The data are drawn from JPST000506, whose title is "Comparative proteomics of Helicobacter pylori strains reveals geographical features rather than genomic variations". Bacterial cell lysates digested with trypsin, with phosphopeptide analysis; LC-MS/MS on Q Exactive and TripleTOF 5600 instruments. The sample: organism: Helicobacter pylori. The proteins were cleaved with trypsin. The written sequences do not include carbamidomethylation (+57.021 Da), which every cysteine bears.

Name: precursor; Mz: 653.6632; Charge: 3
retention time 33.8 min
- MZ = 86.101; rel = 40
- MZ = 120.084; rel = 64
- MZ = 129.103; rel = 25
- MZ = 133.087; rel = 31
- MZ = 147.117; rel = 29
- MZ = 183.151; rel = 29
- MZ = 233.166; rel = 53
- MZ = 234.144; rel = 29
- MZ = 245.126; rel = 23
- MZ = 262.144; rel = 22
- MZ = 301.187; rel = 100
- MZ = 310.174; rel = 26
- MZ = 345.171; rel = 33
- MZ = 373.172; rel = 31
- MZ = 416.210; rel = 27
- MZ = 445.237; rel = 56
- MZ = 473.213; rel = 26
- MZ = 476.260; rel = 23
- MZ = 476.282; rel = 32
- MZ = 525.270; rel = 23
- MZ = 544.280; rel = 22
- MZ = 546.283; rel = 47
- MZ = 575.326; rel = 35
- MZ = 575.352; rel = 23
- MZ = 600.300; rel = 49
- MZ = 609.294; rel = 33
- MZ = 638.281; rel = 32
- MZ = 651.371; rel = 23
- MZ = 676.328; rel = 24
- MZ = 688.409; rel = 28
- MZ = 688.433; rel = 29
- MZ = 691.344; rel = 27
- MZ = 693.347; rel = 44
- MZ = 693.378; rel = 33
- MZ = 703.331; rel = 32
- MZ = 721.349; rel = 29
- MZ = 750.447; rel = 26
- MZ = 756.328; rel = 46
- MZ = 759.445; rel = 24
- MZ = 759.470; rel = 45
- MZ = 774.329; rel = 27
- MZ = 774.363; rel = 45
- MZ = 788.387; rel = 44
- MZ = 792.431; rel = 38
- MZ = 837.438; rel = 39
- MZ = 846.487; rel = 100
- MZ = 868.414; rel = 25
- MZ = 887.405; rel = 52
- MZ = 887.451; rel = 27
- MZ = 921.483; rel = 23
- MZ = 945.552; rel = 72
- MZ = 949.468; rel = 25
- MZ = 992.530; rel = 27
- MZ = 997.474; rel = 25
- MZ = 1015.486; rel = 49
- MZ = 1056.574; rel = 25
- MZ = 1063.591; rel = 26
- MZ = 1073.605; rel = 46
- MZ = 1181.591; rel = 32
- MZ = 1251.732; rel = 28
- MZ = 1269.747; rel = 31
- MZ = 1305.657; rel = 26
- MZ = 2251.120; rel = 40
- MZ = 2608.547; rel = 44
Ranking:
* FLSQ[+0.9840]PFFVAEVFTGSPGK 0.45
* other 0.55
Neutral mass: 1957.968 Da
Peaks accounted for:
- MZ = 86.101; rel = 40; ann = unassigned
- MZ = 120.084; rel = 64; ann = unassigned
- MZ = 129.103; rel = 25; ann = unassigned
- MZ = 133.087; rel = 31; ann = unassigned
- MZ = 147.117; rel = 29; ann = unassigned
- MZ = 183.151; rel = 29; ann = unassigned
- MZ = 233.166; rel = 53; ann = a2
- MZ = 234.144; rel = 29; ann = unassigned
- MZ = 245.126; rel = 23; ann = unassigned
- MZ = 262.144; rel = 22; ann = unassigned
- MZ = 301.187; rel = 100; ann = y3
- MZ = 310.174; rel = 26; ann = unassigned
- MZ = 345.171; rel = 33; ann = unassigned
- MZ = 373.172; rel = 31; ann = unassigned
- MZ = 416.210; rel = 27; ann = unassigned
- MZ = 445.237; rel = 56; ann = y5
- MZ = 473.213; rel = 26; ann = unassigned
- MZ = 476.260; rel = 23; ann = unassigned
- MZ = 476.282; rel = 32; ann = unassigned
- MZ = 525.270; rel = 23; ann = unassigned
- MZ = 544.280; rel = 22; ann = unassigned
- MZ = 546.283; rel = 47; ann = y6
- MZ = 575.326; rel = 35; ann = unassigned
- MZ = 575.352; rel = 23; ann = unassigned
- MZ = 600.300; rel = 49; ann = unassigned
- MZ = 609.294; rel = 33; ann = unassigned
- MZ = 638.281; rel = 32; ann = unassigned
- MZ = 651.371; rel = 23; ann = unassigned
- MZ = 676.328; rel = 24; ann = y7-NH3
- MZ = 688.409; rel = 28; ann = unassigned
- MZ = 688.433; rel = 29; ann = unassigned
- MZ = 691.344; rel = 27; ann = int(PFFVAE)
- MZ = 693.347; rel = 44; ann = y7
- MZ = 693.378; rel = 33; ann = unassigned
- MZ = 703.331; rel = 32; ann = b6-H2O
- MZ = 721.349; rel = 29; ann = b6
- MZ = 750.447; rel = 26; ann = unassigned
- MZ = 756.328; rel = 46; ann = unassigned
- MZ = 759.445; rel = 24; ann = unassigned
- MZ = 759.470; rel = 45; ann = unassigned
- MZ = 774.329; rel = 27; ann = unassigned
- MZ = 774.363; rel = 45; ann = unassigned
- MZ = 788.387; rel = 44; ann = unassigned
- MZ = 792.431; rel = 38; ann = y8
- MZ = 837.438; rel = 39; ann = unassigned
- MZ = 846.487; rel = 100; ann = unassigned
- MZ = 868.414; rel = 25; ann = b7
- MZ = 887.405; rel = 52; ann = unassigned
- MZ = 887.451; rel = 27; ann = unassigned
- MZ = 921.483; rel = 23; ann = unassigned
- MZ = 945.552; rel = 72; ann = unassigned
- MZ = 949.468; rel = 25; ann = b8-H2O
- MZ = 992.530; rel = 27; ann = unassigned
- MZ = 997.474; rel = 25; ann = unassigned
- MZ = 1015.486; rel = 49; ann = unassigned
- MZ = 1056.574; rel = 25; ann = unassigned
- MZ = 1063.591; rel = 26; ann = unassigned
- MZ = 1073.605; rel = 46; ann = unassigned
- MZ = 1181.591; rel = 32; ann = unassigned
- MZ = 1251.732; rel = 28; ann = unassigned
- MZ = 1269.747; rel = 31; ann = unassigned
- MZ = 1305.657; rel = 26; ann = unassigned
- MZ = 2251.120; rel = 40; ann = unassigned
- MZ = 2608.547; rel = 44; ann = unassigned